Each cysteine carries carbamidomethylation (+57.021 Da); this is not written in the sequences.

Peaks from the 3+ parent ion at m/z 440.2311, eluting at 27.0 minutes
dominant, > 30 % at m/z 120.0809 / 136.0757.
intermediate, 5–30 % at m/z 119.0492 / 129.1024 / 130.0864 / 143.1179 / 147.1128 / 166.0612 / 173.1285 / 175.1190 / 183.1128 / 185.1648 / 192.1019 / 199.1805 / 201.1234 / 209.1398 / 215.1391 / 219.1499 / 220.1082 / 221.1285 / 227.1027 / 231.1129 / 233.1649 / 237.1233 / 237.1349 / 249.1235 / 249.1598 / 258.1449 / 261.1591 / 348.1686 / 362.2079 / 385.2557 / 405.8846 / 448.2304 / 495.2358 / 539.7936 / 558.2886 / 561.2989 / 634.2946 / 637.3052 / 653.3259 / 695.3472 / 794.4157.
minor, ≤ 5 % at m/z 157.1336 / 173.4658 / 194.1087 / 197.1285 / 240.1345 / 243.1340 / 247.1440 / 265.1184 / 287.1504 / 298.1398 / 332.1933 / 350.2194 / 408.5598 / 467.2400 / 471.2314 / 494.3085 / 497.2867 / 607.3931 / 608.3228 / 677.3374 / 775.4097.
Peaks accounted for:
  120.0809 immonium F
  129.1024 y1-H2O
  130.0864 y1-NH3
  136.0757 immonium Y
  147.1128 y1
  237.1233 a2
  261.1591 y2
  265.1184 b2
  298.1398 int(PEA)
  332.1933 y3
  350.2194 int(LVH)
  362.2079 int(TFL)
  497.2867 int(FLVH)
  558.2886 y5
  677.3374 y6-H2O
  695.3472 y6
  794.4157 y7
Assignment: YTFLVHPEANK, 0.99
Modifications: none
Chemical formula: C62H91N15O17
Calculated monoisotopic mass: 1317.6717 Da
Error: -0.2 ppm
Intensity explained: 45%
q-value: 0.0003
Order not fixed by the main ion series: Y1-T2, F3-L4, P7-E8

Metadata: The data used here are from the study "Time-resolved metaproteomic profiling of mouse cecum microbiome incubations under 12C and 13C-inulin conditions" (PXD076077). Protease used: trypsin. Spectra were recorded on Orbitrap Fusion using HCD fragmentation.